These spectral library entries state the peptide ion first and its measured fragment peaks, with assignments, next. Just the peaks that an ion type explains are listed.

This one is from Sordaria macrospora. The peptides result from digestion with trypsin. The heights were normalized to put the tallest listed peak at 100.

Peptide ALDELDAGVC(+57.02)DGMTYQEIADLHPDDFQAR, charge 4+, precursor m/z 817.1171
1. 229.119 [3] <int. LD>
2. 237.123 [6] <int. TY-CO>
3. 244.092 [5] <int. DAG>
4. 245.076 [9] <int. DE>
5. 251.150 [5] <int. LH>
6. 258.109 [5] <int. QE>
7. 265.118 [2] <int. TY>
8. 276.065 [5] <int. C(+57.02)D>
9. 292.128 [5] <int. YQ>
10. 300.155 [10] <b3>
11. 333.086 [8] <int. C(+57.02)DG>
12. 343.160 [3] <int. DAGV>
13. 358.160 [7] <int. LDE>
14. 411.186 [4] <b4-H2O>
15. 421.172 [3] <int. YQE>
16. 429.197 [10] <b4>
17. 473.187 [3] <int. DELD>
18. 521.284 [15] <y4>
19. 522.217 [3] <int. TYQE>
20. 542.277 [4] <b5>
21. 636.310 [12] <y5>
22. 639.301 [2] <b6-H2O>
23. 657.310 [4] <b6>
24. 728.344 [3] <b7>
25. 751.333 [3] <y6>
26. 767.352 [2] <b8-H2O>
27. 785.362 [8] <b8>
28. 848.389 [100] <y7>
29. 884.436 [7] <b9>
30. 909.441 [6] <y15++>
31. 951.441 [2] <y16-NH3++>
32. 985.448 [37] <y8>
33. 1098.535 [15] <y9>
34. 1213.563 [12] <y10>
35. 1216.501 [5] <b12>
36. 1284.600 [26] <y11>
37. 1397.667 [15] <y12>
38. 1508.719 [3] <y13-H2O>
39. 1526.725 [14] <y13>
40. 1637.756 [22] <y14-NH3>
41. 1654.778 [8] <y14>
42. 1918.892 [18] <y16>
43. 2106.936 [3] <y18>
44. 2221.963 [5] <y19>
Assignment confidence: high

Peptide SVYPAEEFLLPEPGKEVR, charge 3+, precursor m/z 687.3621
1. 159.113 [33] <a2>
2. 169.097 [6] <b2-H2O>
3. 175.119 [3] <y1>
4. 187.108 [14] <b2>
5. 199.108 [4] <int. PE-CO>
6. 227.102 [3] <int. PE>
7. 233.128 [2] <int. YP-CO>
8. 261.124 [1] <int. YP>
9. 261.161 [1] <int. FL>
10. 274.187 [8] <y2>
11. 298.140 [10] <int. PAE>
12. 332.160 [2] <b3-H2O>
13. 350.169 [1] <b3>
14. 390.203 [2] <int. EFL>
15. 403.226 [1] <y3>
16. 406.160 [2] <int. EEF>
17. 427.182 [12] <int. PAEE>
18. 461.204 [2] <int. YPAE>
19. 574.249 [11] <int. PAEEF>
20. 588.346 [2] <y5>
21. 668.365 [1] <y6-NH3>
22. 685.399 [52] <y6>
23. 814.450 [2] <y7>
24. 911.494 [100] <y8>
25. 1024.582 [23] <y9>
26. 1137.665 [10] <y10>
27. 1284.715 [3] <y11>
28. 1413.757 [2] <y12>
29. 1710.904 [13] <y15>
Assignment confidence: high

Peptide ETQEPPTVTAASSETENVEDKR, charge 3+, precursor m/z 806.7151
1. 175.119 [2] <y1>
2. 212.103 [1] <int. TQ-H2O>
3. 213.087 [3] <b2-H2O>
4. 230.114 [2] <int. TQ>
5. 240.098 [2] <int. QE-H2O>
6. 258.109 [6] <int. QE>
7. 296.160 [1] <int. PPT>
8. 303.213 [10] <y2>
9. 341.145 [8] <b3-H2O>
10. 359.156 [2] <b3>
11. 395.227 [1] <int. PPTV>
12. 470.190 [3] <b4-H2O>
13. 488.193 [2] <b4>
14. 547.285 [1] <y4>
15. 567.315 [1] <int. PPTVTA>
16. 760.392 [2] <y6>
17. 889.435 [1] <y7>
18. 990.483 [3] <y8>
19. 1206.556 [4] <y10>
20. 1293.593 [3] <y11>
21. 1364.623 [6] <y12>
22. 1435.662 [5] <y13>
23. 1536.715 [8] <y14>
24. 1635.774 [2] <y15>
25. 1833.868 [14] <y17>
26. 1912.924 [6] <y18-H2O>
27. 1930.932 [100] <y18>
Assignment confidence: fairly high

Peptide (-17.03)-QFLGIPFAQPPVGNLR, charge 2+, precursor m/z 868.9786
1. 120.080 [2] <Imm-F>
2. 175.119 [1] <y1>
3. 217.133 [8] <int. PF-CO>
4. 245.128 [10] <int. PF>
5. 316.165 [9] <int. PFA>
6. 344.197 [5] <a3>
7. 372.191 [31] <b3>
8. 429.213 [31] <b4>
9. 444.224 [16] <int. PFAQ>
10. 459.264 [3] <y4>
11. 514.303 [7] <a5>
12. 542.296 [2] <b5>
13. 598.330 [6] <y11++>
14. 655.392 [2] <y6>
15. 735.411 [5] <y7-NH3>
16. 752.439 [68] <y7>
17. 863.464 [3] <y8-NH3>
18. 880.499 [9] <y8>
19. 951.533 [15] <y9>
20. 1098.595 [3] <y10>
21. 1178.623 [3] <y11-NH3>
22. 1195.656 [100] <y11>
Assignment confidence: high

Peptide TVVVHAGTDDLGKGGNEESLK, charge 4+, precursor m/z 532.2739
1. 171.149 [8] <int. VV-CO>
2. 173.128 [91] <a2>
3. 181.108 [2] <int. HA-CO>
4. 183.112 [2] <b2-H2O>
5. 186.124 [7] <int. GK>
6. 199.144 [3] <int. VV>
7. 201.123 [17] <b2>
8. 209.104 [7] <int. HA>
9. 237.134 [5] <int. VH>
10. 260.197 [3] <y2>
11. 308.171 [1] <int. VHA>
12. 336.203 [16] <int. VVH>
13. 347.229 [6] <y3>
14. 407.239 [3] <int. VVHA>
15. 460.165 [1] <int. NEES>
16. 476.270 [4] <y4>
17. 509.762 [7] <y10++>
18. 731.847 [2] <y14++>
19. 776.373 [3] <y7>
20. 786.875 [1] <y16-H2O++>
21. 787.365 [3] <y16-NH3++>
22. 833.399 [36] <y8>
23. 890.419 [1] <b18++>
24. 913.942 [1] <y18++>
25. 961.500 [11] <y9>
26. 1018.512 [16] <y10>
27. 1131.583 [22] <y11>
28. 1246.626 [7] <y12>
29. 1519.720 [23] <y15>
30. 1590.756 [48] <y16>
31. 1709.796 [11] <y17-H2O>
32. 1727.824 [100] <y17>
33. 1826.891 [14] <y18>
34. 2025.006 [3] <y20>
Assignment confidence: high